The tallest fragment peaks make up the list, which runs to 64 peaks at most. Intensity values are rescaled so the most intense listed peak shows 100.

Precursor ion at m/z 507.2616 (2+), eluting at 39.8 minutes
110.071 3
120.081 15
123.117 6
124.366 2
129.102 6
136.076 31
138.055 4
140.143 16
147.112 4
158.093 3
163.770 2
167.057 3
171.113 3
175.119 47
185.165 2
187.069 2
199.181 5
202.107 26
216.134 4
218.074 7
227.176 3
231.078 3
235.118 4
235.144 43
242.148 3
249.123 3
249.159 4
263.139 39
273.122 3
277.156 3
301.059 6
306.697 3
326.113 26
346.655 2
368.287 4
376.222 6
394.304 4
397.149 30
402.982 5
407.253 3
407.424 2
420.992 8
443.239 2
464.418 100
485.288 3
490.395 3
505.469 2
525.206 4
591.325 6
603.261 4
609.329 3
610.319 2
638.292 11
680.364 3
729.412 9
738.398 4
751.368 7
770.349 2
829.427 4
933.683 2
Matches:
* VYIIQAC[+47.9847]R, probability 90%
Molecular formula: C43H72N12O14S
Precursor mass error: +7.4 ppm
Matched intensity: 47%
Bonds covered: 6 of 7
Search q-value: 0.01
Organism: Homo sapiens
Order taken from the database: V1-Y2
Peak assignments: imm. Y (136.076) | y1-NH3+ (158.093) | y1+ (175.119) | internal II-CO (199.181) | internal II (227.176) | a2+ (235.144) | internal IQ (242.148) | internal YI-CO (249.159) | b2+ (263.139) | internal YI (277.156) | y2+ (326.113) | b3+ (376.222) | y3+ (397.149) | y4+ (525.206) | y5+ (638.292) | y6+ (751.368)

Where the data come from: Origin (species): Homo sapiens. enzyme=trypsin. The peptide ions were fragmented by HCD; the mass spectrometer was Q Exactive.